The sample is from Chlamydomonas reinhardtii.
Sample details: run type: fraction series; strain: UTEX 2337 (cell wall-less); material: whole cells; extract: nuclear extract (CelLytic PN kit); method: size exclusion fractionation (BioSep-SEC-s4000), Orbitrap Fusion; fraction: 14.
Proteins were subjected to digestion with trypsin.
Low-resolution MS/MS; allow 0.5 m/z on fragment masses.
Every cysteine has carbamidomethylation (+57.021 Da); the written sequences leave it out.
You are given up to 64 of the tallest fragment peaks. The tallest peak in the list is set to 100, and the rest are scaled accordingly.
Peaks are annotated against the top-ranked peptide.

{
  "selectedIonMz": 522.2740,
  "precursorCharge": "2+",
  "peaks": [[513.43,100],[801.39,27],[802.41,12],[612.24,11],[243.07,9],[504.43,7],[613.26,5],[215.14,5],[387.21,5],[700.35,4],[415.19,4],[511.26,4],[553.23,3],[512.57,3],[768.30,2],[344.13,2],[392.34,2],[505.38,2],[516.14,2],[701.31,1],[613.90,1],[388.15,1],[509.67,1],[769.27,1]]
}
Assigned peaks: a2 at 215.14, b2 at 243.07, b3 at 344.13, parent-H2O++ at 513.43, y5 at 553.23, y6 at 700.35, y6 isotope at 701.31, y7 at 801.39, y7 isotope at 802.41
Interpretation: LETFGSVYK
Confidence: 90%
Modifications: none
Molecular formula: C49H74N10O15
Monoisotopic mass: 1042.5335 Da
Error: -0.1 ppm
Cleavages seen: 3 of 8
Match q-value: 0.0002
Residues whose order the peaks leave open: L1-E2, G5-K9